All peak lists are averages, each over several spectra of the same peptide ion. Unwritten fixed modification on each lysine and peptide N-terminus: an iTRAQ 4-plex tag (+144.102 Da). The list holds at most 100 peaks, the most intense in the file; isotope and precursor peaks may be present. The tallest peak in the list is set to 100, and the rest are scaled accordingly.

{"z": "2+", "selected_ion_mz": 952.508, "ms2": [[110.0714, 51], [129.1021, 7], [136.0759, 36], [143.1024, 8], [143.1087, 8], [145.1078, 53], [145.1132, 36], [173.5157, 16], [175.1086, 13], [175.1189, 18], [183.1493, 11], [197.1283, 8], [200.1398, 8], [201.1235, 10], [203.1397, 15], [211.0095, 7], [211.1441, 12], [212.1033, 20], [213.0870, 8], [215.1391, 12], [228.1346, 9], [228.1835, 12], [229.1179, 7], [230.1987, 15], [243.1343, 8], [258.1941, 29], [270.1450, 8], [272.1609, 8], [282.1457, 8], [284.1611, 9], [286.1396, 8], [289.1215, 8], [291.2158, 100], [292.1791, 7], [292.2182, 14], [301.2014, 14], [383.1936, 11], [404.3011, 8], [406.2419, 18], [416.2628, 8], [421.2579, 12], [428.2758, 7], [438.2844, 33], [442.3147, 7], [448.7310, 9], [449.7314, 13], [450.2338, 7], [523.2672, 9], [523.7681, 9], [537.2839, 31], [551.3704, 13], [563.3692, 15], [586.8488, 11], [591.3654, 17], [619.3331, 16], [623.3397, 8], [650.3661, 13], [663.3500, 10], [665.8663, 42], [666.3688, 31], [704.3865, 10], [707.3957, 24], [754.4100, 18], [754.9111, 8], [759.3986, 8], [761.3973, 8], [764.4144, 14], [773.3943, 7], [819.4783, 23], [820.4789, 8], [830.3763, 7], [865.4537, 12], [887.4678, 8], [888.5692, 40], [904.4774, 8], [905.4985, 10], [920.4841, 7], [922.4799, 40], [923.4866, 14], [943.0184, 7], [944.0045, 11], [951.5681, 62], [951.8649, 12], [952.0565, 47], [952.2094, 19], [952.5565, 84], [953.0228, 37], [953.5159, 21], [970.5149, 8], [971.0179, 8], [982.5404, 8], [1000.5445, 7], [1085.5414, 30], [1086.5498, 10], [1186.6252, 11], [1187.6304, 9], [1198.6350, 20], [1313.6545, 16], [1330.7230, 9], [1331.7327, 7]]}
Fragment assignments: 136.08: immonium Y, 145.11: tag ion, 230.20: a1+, 258.19: b1+, 286.14: int. GLD, 291.22: y1+, 292.22: y1+ isotope, 406.24: y2+, 421.26: b2+, 537.28: y3+, 563.37: a4+, 591.37: b4+, 650.37: y4+, 764.41: y5+, 819.48: b6+, 820.48: b6+ isotope, 865.45: y6+, 904.48: y7-H2O+, 922.48: y7+, 923.49: y7+ isotope, 944.00: precursor-NH3++, 982.54: b7+, 1085.54: y8+, 1086.55: y8+ isotope, 1198.64: y9+, 1313.65: y10+
Hits:
1. IYGLDLYGTNIMDK (confidence 99%)
Calculated monoisotopic mass: 1903.0005 Da; Explained intensity: 34%; Protein's organism: Plasmodium falciparum

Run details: Biological source: Plasmodium falciparum. Fragmentation mode: HCD.